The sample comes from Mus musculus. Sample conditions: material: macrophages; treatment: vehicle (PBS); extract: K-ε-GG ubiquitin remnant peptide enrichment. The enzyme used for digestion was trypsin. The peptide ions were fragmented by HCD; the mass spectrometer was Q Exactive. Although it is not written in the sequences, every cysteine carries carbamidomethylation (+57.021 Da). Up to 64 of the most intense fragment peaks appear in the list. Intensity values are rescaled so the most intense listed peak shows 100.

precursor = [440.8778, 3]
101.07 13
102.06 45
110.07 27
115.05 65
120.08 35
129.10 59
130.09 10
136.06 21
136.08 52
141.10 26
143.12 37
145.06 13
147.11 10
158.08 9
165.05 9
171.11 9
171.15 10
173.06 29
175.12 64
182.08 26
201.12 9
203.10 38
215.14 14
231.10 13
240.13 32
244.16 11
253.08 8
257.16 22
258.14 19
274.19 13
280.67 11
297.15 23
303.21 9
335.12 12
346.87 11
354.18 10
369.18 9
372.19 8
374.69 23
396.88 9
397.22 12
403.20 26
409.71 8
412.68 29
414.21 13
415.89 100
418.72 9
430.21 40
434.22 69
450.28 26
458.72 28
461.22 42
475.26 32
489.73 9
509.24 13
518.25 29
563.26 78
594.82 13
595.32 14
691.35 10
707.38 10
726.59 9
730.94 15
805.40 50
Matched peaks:
175.12,y1 +R
274.19,y2 +V
434.22,y3 +C
563.26,y4 +E
805.40,y5 +K(+114.04)
403.20,y5²⁺
518.25,y7²⁺ +TE
173.06,b2 +DG
257.16,y2-NH3
458.72,y6-H2O²⁺
509.24,y7-H2O²⁺
369.18,b4-H2O
145.06,a2
258.14,a3
102.06,Imm-E
Peptide call: DGLTEK(+114.04)ECVR (99%)
Matched intensity: 33% | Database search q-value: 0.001 | Protein's organism: Mus musculus